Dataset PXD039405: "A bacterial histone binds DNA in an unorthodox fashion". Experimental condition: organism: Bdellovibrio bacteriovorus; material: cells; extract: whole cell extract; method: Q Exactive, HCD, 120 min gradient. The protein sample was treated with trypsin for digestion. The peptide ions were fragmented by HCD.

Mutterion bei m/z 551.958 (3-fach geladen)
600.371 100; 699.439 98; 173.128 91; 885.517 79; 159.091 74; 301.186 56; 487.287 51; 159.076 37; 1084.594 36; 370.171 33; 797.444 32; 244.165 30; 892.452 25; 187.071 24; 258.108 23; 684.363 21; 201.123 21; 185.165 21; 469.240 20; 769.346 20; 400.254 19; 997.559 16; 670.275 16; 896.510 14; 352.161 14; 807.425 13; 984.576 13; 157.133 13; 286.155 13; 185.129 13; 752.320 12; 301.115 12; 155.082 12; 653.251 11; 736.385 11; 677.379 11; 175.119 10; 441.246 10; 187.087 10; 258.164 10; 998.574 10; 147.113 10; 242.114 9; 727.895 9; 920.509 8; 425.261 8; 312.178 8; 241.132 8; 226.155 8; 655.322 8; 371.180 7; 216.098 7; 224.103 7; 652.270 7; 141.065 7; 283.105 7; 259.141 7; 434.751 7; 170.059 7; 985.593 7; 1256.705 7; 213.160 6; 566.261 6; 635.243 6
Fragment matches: 147.11 -> y1, 244.17 -> y2, 301.19 -> y3, 400.25 -> y4, 487.29 -> y5, 600.37 -> y6, 699.44 -> y7, 885.52 -> y8, 1256.71 -> y12, 677.38 -> y13^2, 187.07 -> b2, 301.12 -> b3, 670.28 -> b7, 769.35 -> b8, 226.16 -> y2-H2O, 434.75 -> y8-NH3^2, 283.11 -> b3-H2O, 652.27 -> b7-H2O, 653.25 -> b7-NH3, 752.32 -> b8-NH3, 159.08 -> a2, 155.08 -> internal-PG, 173.13 -> internal-LS-CO, 185.17 -> internal-VL-CO, 201.12 -> internal-LS, 213.16 -> internal-VL, 216.10 -> internal-SQ, 224.10 -> internal-PGS-H2O, 242.11 -> internal-PGS, 286.16 -> internal-VW, 370.17 -> internal-PGSQ, 469.24 -> internal-PGSQV, 655.32 -> internal-PGSQVW, 159.09 -> imm. W
Proposed peptides:
#1 DANPGSQVWVLSVGPK (very strong, 99%)
Molecular formula: C74H116N20O23
Observed mass: 1652.852 Da